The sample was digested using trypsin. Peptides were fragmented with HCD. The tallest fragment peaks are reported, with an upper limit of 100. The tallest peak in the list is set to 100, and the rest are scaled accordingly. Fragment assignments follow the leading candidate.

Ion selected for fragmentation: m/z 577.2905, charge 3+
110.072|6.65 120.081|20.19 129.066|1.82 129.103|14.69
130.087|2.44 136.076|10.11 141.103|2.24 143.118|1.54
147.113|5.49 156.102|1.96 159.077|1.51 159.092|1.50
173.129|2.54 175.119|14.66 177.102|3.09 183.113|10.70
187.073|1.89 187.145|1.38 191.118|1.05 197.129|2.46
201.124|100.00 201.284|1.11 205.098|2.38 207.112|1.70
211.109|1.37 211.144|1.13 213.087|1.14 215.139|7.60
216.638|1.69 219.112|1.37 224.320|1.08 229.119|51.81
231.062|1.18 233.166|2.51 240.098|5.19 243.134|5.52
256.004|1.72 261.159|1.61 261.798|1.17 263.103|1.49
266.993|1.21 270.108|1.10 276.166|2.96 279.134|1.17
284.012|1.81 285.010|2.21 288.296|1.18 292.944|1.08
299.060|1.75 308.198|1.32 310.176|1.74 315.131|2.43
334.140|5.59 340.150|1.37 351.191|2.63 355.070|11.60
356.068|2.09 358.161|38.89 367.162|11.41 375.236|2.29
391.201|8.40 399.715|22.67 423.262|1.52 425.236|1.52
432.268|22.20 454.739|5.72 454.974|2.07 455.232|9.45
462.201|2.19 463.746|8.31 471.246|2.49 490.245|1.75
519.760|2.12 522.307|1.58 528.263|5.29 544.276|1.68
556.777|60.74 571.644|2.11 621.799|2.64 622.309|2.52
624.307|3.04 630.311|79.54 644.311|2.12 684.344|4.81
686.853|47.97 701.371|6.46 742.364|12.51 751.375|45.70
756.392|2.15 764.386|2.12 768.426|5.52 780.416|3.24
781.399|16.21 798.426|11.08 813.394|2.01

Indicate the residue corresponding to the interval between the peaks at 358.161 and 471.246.
A residue mass of 113.084, that of leucine or isoleucine (L/I), matches the observed gap of 113.085.

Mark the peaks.
175.119 is y1 +R, 432.268 is y3 +TR, 216.638 is y3^2, 701.371 is y6 +PGD, 351.191 is y6^2, 798.426 is y7 +P, 399.715 is y7^2, 463.746 is y8^2 +Q, 528.263 is y9^2 +E, 556.777 is y10^2 +G, 630.311 is y11^2 +F, 686.853 is y12^2 +L, 751.375 is y13^2 +E, 229.119 is b2 +DL, 358.161 is b3 +E, 471.246 is b4 +L, 684.344 is y6-NH3, 780.416 is y7-H2O, 781.399 is y7-NH3, 391.201 is y7-NH3^2, 454.739 is y8-H2O^2, 455.232 is y8-NH3^2, 621.799 is y11-NH3^2, 742.364 is y13-H2O^2, 211.109 is b2-H2O, 340.150 is b3-H2O, 201.124 is a2, 159.077 is int. GE-CO, 177.102 is int. FG-CO, 187.073 is int. GE, 205.098 is int. FG, 215.139 is int. LE-CO, 233.166 is int. LF-CO, 243.134 is int. LE, 261.159 is int. LF, 270.108 is int. PGD, 315.131 is int. GEQ, 334.140 is int. FGE, 367.162 is int. PPGD, 462.201 is int. FGEQ, 624.307 is int. PPGDTR, 120.081 is Imm-F

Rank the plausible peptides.
DLELFGEQPPGDTRR, 0.99

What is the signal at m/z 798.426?
At m/z 798.426: y7, corresponding to the last 7 residues (PPGDTRR), charge 1+.